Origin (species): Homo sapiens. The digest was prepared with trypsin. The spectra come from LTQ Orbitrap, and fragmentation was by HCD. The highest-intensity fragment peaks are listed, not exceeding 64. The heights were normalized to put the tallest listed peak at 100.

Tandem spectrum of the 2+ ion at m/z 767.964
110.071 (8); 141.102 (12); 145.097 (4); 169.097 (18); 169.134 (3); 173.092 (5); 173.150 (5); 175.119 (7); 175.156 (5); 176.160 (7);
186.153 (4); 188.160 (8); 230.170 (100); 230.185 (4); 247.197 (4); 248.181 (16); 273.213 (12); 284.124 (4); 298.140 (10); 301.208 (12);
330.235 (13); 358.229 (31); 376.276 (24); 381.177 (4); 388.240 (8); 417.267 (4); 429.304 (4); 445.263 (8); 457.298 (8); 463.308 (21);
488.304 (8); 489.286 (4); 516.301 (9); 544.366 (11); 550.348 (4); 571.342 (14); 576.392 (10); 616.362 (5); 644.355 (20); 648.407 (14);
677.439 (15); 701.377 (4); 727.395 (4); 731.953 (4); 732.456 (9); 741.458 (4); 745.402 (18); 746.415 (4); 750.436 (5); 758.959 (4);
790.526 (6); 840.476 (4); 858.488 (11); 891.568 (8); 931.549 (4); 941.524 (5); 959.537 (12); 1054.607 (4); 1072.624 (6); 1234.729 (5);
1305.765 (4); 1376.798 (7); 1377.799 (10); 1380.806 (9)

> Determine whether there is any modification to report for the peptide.
Yes, this peptide carries a TMT 6/10/11-plex tag on the N-terminus and a TMT 6/10/11-plex tag on K11.

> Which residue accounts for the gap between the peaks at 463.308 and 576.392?
A residue mass of 113.084, that of leucine or isoleucine (L/I), matches the observed gap of 113.084.

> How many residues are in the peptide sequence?
The peptide has 11 residues.

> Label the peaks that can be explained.
230.17,cleaved tag
376.28,y1+
463.31,y2+
644.36,b5+
745.40,b6+
677.44,y4+
301.21,b1+
959.54,b8+
273.21,a1+
858.49,b7+
576.39,y3+
516.30,b4+
445.26,b3+
891.57,y6+
488.30,a4+
388.24,b2+
1072.62,b9+
790.53,y5+
1234.73,y10+
941.52,b8-H2O+
616.36,a5+
758.96,parent-H2O++
727.40,b6-H2O+
417.27,a3+
840.48,b7-H2O+
1054.61,b9-H2O+

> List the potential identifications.
[TMT6plex]-ASGAQTLTLSK[TMT6plex] (99%)

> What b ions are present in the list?
b1, b2, b3, b4, b5, b6, b7, b8 and b9.

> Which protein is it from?
CLIP-associating protein 1 (CLASP1, Q7Z460), residues 157 to 167.